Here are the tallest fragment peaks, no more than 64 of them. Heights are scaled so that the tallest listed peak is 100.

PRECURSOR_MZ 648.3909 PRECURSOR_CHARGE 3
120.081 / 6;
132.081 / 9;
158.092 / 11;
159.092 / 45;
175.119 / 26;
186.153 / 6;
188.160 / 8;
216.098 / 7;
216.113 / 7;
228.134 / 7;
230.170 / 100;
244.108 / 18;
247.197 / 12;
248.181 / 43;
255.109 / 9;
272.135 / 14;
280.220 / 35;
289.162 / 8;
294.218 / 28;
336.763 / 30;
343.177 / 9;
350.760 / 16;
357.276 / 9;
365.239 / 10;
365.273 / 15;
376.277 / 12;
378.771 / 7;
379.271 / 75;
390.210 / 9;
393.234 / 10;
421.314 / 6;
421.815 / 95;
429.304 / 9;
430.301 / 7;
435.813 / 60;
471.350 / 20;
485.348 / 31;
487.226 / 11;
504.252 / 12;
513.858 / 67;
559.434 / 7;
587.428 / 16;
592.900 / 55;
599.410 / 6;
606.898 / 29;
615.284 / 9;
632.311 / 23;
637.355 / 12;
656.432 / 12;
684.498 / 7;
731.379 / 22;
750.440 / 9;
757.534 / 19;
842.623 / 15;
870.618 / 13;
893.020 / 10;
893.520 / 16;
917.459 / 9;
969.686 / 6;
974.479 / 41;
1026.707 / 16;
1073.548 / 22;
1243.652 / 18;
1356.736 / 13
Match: (+229.16)-K(+229.16)LGLVGWVQNTNR, 99%
Formula: C82[13C]8H149N23[15N]2O22
Monoisotopic mass: 1942.1518 Da
Explained intensity: 64%
Bond coverage: 12 of 12
Protein match: acylphosphatase (Acyp1, A0A0G2K899)
Location: 148-160
Protein's organism: Rattus norvegicus
Neutral mass: 1942.151 Da
Matched peaks:
m/z 158.09: y1-NH3
m/z 159.09: W immonium
m/z 175.12: y1
m/z 216.10: internal NT
m/z 216.11: internal GW-CO
m/z 228.13: internal VQ
m/z 230.17: tag ion
m/z 244.11: internal GW
m/z 272.14: y2-NH3
m/z 289.16: y2
m/z 294.22: b1^2
m/z 343.18: internal VGW
m/z 350.76: b2^2
m/z 379.27: b3^2
m/z 390.21: y3
m/z 435.81: b4^2
m/z 485.35: b5^2
m/z 487.23: y4-NH3
m/z 504.25: y4
m/z 513.86: b6^2
m/z 559.43: a1
m/z 587.43: b1
m/z 606.90: b7^2
m/z 615.28: y5-NH3
m/z 632.31: y5
m/z 656.43: b8^2
m/z 731.38: y6
m/z 757.53: b3
m/z 842.62: a4
m/z 870.62: b4
m/z 917.46: y7
m/z 969.69: b5
m/z 974.48: y8
m/z 1026.71: b6
m/z 1073.55: y9
m/z 1243.65: y11
m/z 1356.74: y12

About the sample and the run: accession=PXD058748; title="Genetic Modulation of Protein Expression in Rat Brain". The analysed material came from Rattus norvegicus. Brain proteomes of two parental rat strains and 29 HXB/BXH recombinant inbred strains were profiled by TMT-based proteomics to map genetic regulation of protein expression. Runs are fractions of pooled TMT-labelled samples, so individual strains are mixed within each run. Sample details: material: whole brain. The enzyme used for digestion was trypsin. Fragmentation by HCD; spectra measured on Orbitrap Fusion.